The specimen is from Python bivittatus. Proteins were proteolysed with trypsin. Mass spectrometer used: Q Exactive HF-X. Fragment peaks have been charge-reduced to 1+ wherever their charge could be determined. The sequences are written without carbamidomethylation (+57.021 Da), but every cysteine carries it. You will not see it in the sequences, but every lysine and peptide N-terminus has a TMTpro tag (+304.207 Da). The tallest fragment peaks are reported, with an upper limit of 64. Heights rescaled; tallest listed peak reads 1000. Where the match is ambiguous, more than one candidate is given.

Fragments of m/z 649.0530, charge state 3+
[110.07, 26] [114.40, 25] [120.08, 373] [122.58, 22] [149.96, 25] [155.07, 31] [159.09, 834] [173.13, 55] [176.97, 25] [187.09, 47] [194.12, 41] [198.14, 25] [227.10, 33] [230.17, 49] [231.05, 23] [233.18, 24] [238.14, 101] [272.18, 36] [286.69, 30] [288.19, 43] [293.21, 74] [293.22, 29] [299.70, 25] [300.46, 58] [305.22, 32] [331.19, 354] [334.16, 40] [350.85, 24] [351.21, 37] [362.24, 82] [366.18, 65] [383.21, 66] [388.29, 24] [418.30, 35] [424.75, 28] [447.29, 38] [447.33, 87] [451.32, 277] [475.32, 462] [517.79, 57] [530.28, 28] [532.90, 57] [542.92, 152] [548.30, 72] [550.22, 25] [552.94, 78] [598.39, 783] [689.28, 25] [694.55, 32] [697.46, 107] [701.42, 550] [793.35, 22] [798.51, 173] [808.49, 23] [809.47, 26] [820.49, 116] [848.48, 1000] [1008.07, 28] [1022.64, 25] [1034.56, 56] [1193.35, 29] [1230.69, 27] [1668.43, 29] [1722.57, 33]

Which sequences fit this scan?
GIPEFWLTVFK
Probability correct: 0.99

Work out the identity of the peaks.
{"120.08": "Imm-F", "159.09": "Imm-W", "227.10": "internal PE", "299.70": "y2^2+", "305.22": "intact tag", "334.16": "internal FW", "362.24": "b1", "447.29": "y5-H2O^2+", "447.33": "a2", "451.32": "y1", "475.32": "b2", "598.39": "y2", "697.46": "y3", "701.42": "b4", "798.51": "y4", "820.49": "a5", "848.48": "b5", "1034.56": "b6", "1230.69": "b8-H2O"}

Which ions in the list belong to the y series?
y1, y2, y3 and y4.

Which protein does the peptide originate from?
Nucleosome assembly protein 1-like 1 isoform X1 (NAP1L1, A0A9F5J3P0), residues 167 to 177.

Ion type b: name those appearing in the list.
b1, b2, b4, b5 and b6.

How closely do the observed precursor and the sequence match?
Calculated m/z 649.0529 implies an error of +0.1 ppm.